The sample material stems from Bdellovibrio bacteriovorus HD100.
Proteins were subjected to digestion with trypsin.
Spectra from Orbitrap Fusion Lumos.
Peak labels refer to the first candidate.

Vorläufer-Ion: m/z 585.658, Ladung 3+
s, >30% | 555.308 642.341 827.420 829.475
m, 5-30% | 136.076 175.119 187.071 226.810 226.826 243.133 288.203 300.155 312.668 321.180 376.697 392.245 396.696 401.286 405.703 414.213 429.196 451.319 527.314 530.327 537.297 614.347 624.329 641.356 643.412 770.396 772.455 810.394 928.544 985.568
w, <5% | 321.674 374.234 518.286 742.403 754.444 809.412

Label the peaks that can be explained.
136.076 immonium Y, 175.119 y1+, 187.071 internal GE, 243.133 internal EL, 288.203 y2+, 300.155 internal GEL, 392.245 b1+, 401.286 y3+, 429.196 internal GELE, 527.314 a2+, 530.327 y4+, 537.297 b2-H2O+, 555.308 b2+, 614.347 a3+, 624.329 b3-H2O+, 642.341 b3+, 643.412 y5+, 742.403 a4+, 754.444 y6-H2O+, 770.396 b4+, 772.455 y6+, 809.412 b5-H2O+, 810.394 b5-NH3+, 827.420 b5+, 829.475 y7+, 928.544 y8+, 985.568 y9+

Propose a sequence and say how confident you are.
* (+304.21)-SYSQGVGELEILR | secure, 99%

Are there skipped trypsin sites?
None present.

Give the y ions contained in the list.
y1, y2, y3, y4, y5, y6, y7, y8 and y9.

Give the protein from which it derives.
Lipoprotein-releasing system ATP-binding protein LolD (lolD, Q6MMY0), residues 9 to 21.